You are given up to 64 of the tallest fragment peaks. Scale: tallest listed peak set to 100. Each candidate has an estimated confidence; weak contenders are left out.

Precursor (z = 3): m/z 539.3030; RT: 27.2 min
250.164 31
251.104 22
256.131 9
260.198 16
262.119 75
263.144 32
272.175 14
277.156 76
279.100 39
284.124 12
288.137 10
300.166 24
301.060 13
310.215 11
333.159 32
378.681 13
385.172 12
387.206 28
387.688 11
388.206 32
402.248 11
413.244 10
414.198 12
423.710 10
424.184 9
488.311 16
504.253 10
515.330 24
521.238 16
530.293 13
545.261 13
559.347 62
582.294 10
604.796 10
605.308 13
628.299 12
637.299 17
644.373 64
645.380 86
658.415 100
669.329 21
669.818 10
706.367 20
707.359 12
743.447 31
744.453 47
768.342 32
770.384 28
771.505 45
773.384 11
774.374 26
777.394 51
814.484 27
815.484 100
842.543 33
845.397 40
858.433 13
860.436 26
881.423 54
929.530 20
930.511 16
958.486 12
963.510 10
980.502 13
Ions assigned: 260.198 is y(2) +LK, 488.311 is y(4) +EV, 559.347 is y(5) +A, 658.415 is y(6) +V, 771.505 is y(7) +L, 842.543 is y(8) +A, 545.261 is b(5), 774.374 is b(7) +TQ, 387.688 is b(7)^2, 845.397 is b(8) +A, 958.486 is b(9) +L, 628.299 is b(6)-H2O, 378.681 is b(7)-H2O^2, 414.198 is b(8)-H2O^2, 413.244 is LVAE internal
Assignment: SKEEATQALVAEVLK (almost certain)
Modifications: none | Monoisotopic mass: 1614.8829 Da | Precursor mass error: +2.7 ppm | Share of listed intensity explained: 24% | Cleavages seen: 7 of 14

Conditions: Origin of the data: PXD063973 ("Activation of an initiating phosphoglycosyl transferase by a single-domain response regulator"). Species of origin: Myxococcus xanthus DK 1622. The protein sample was treated with trypsin for digestion. The instrument in this experiment was Orbitrap Exploris 480; ions were fragmented by HCD.